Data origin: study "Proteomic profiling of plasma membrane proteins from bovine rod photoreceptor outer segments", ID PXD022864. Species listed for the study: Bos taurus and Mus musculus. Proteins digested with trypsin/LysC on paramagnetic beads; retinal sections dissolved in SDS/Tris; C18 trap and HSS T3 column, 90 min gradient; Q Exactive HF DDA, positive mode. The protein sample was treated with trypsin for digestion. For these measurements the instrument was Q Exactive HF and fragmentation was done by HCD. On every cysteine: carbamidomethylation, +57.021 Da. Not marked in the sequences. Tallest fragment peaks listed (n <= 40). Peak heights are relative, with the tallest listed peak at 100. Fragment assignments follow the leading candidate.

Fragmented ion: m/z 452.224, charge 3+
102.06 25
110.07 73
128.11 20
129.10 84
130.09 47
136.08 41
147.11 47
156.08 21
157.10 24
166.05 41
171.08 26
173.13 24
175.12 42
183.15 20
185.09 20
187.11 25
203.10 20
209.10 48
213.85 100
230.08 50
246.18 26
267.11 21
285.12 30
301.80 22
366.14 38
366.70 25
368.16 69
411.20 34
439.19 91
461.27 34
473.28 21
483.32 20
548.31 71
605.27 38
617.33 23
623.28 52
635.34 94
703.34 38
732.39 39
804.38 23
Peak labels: 147.11 is y1 | 246.18 is y2 | 461.27 is y5 | 548.31 is y6 | 635.34 is y7 | 732.39 is y8 | 366.70 is y8++ | 368.16 is b3 | 439.19 is b4 | 623.28 is b6 | 129.10 is y1-H2O | 130.09 is y1-NH3 | 617.33 is y7-H2O | 605.27 is b6-H2O | 203.10 is a2 | 411.20 is a4 | 157.10 is PS-CO internal | 185.09 is PS internal | 209.10 is HA internal | 267.11 is EH internal | 102.06 is Imm-E | 110.07 is Imm-H
Putative peptide: TEHAPSPSSGGTVK (prob. 99%)
Modifications: none
Backbone bonds with an ion: 8 of 13
Taxon: Mus musculus
Measured neutral mass: 1353.650 Da
Order taken from the database: T1-H3, P5-S6, G10-T12